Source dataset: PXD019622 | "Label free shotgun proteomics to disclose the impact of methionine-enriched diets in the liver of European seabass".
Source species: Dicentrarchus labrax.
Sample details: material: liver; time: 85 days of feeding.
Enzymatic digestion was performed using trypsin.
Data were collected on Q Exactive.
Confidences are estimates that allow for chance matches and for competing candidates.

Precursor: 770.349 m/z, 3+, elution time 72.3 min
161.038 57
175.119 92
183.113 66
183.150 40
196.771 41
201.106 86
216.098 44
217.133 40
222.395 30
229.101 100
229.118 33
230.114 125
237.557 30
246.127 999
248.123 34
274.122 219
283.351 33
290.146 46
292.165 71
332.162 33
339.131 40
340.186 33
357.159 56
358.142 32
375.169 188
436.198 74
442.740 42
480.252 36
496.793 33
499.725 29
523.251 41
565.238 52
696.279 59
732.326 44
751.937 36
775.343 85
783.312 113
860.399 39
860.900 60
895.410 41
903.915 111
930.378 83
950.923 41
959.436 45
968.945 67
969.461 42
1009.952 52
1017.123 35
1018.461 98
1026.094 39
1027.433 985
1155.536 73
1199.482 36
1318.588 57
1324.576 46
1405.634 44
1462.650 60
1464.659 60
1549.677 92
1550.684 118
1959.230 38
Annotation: 246.127 (a2), 1027.433 (y8), 274.122 (b2), 375.169 (b3), 230.114 (int TQ), 1550.684 (y13 iso1), 783.312 (y6), 903.915 (y16^2+), 1018.461 (y18^2+), 1549.677 (y13), 175.119 (y1), 775.343 (y13^2+), 930.378 (y7), 436.198 (y3), 1155.536 (y9), 292.165 (int YK), 1462.650 (y12), 860.900 (y15^2+ iso1), 696.279 (y5), 1318.588 (y10), 357.159 (b3-H2O), 565.238 (y4), 1009.952 (y18-NH3^2+), 959.436 (y17-NH3^2+), 1405.634 (y11), 216.098 (int QS), 860.399 (y15^2+), 332.162 (int PFS)
Sequence: C[+57.0215]LTQSGISGSYKPFSMETC[+57.0215]R
Assignment confidence: 99%
Other candidates: n/a
Mods: carbamidomethylation on C1 and carbamidomethylation on C19; Calculated mass: 2308.0286 Da; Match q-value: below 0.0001; Order not fixed by the main ion series: C1-L2, G6-I7, T18-C19